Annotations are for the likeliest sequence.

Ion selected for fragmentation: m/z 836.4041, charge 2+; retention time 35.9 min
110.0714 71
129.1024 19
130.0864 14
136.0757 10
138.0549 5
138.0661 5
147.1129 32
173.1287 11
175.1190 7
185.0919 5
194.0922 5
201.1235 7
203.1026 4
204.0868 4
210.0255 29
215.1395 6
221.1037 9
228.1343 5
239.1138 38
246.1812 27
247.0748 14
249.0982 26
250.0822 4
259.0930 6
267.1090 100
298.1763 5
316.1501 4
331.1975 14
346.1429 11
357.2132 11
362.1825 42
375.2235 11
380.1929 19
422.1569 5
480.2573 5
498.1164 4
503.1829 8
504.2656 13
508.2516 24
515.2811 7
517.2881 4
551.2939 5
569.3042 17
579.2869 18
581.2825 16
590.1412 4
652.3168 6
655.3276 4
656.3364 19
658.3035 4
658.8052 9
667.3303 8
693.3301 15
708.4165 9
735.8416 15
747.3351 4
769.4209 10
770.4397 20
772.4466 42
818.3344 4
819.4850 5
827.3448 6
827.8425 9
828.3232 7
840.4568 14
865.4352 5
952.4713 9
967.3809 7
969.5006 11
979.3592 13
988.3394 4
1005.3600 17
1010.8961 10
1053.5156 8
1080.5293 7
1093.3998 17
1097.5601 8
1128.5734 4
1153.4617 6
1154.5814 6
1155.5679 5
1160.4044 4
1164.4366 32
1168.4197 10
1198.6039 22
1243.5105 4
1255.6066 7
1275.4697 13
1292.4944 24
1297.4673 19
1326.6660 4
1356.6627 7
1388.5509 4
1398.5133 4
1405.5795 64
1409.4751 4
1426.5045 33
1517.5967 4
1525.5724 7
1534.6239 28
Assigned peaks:
mz,ion
147.11,y1 +K
569.30,y5
656.34,y6 +S
769.42,y7 +L
840.46,y8 +A
969.50,y9 +E
1097.56,y10 +Q
1198.60,y11 +T
1326.67,y12 +Q
247.07,b2 +MD
346.14,b3 +V
129.10,y1-H2O
130.09,y1-NH3
551.29,y5-H2O
952.47,y9-NH3
1080.53,y10-NH3
655.33,y12-NH3++
298.18,LSP internal
110.07,immonium H
Interpretation: MDVQTQEALSPTSHK
Certainty: firm
Elemental formula: C69H114N20O26S
Calculated mass: 1670.7934 Da
Mass error: +0.2 ppm
Explained intensity: 22%
Bonds covered: 10 of 14
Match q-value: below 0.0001
From protein: CDK5 regulatory subunit-associated protein 2 (Cdk5rap2, Q8K389)
Species: Mus musculus
Observed mass: 1670.794 Da
Order taken from the database: M1-D2, P11-H14

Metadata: The sample was sourced from Mus musculus. The sample: strain: Min6; material: pancreatic beta cell line cells; treatment: anti-Flag pull-down; extract: Flag immunoprecipitation eluate. Enzymatic digestion was performed using trypsin. Acquisition details: instrument Orbitrap Fusion Lumos, fragmentation HCD.